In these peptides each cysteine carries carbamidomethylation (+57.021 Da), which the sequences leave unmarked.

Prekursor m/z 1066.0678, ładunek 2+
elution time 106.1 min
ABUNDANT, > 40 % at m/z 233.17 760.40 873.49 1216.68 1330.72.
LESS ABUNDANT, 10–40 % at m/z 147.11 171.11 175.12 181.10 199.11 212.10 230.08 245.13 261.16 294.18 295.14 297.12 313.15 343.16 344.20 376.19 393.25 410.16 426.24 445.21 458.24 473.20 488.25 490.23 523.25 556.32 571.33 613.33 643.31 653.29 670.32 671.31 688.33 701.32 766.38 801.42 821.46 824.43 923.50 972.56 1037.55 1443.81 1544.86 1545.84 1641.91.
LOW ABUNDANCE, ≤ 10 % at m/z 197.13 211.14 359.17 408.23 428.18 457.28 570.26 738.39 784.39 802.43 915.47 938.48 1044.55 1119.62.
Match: FIDNPTINPFVIFGYVFK (prob. 0.99)
Chemical formula: C107H151N21O25
Calculated mass: 2130.1190 Da
Matched intensity: 76%
Bonds covered: 16 of 17
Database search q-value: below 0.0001
Species: Ectocarpus siliculosus
Measured neutral mass: 2130.121 Da
Residues the ladder does not order: F1-I2
Peak identities:
y1: 147.11
y2: 294.18
y3: 393.25
y4: 556.32
y5: 613.33
y6: 760.40
y7: 873.49
y8: 972.56
y9: 1119.62
y10: 1216.68
y11: 1330.72
y12: 1443.81
y13: 1544.86
y14: 1641.91
y14^2+: 821.46
b2: 261.16
b3: 376.19
b4: 490.23
b6: 688.33
b7: 801.42
b8: 915.47
b4-NH3: 473.20
b5-NH3: 570.26
b6-H2O: 670.32
b6-NH3: 671.31
b7-NH3: 784.39
a2: 233.17
int PT-CO: 171.11
int PT-H2O: 181.10
int PT: 199.11
int NP: 212.10
int DN: 230.08
int PF: 245.13
int NPT-H2O: 295.14
int NPT: 313.15
int IDN: 343.16
int PFV: 344.20
int NPF: 359.17
int NPTI: 426.24
int DNPT: 428.18
int PFVI: 457.28
int NPFV: 458.24

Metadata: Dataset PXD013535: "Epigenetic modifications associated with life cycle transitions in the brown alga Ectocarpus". This one is from Ectocarpus siliculosus. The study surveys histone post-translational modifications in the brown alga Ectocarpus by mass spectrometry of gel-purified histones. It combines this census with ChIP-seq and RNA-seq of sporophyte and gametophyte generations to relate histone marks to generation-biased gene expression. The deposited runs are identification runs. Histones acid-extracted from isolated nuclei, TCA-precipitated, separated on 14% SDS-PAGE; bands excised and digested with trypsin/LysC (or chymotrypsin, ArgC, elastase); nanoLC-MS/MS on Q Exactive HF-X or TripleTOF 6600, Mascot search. The sample: strain: Ec32; material: histones from isolated nuclei; extract: acid-extracted histones, SDS-PAGE gel band, protease digest. Protein cleavage by trypsin. Tandem mass spectra were obtained on Q Exactive HF-X by means of HCD fragmentation.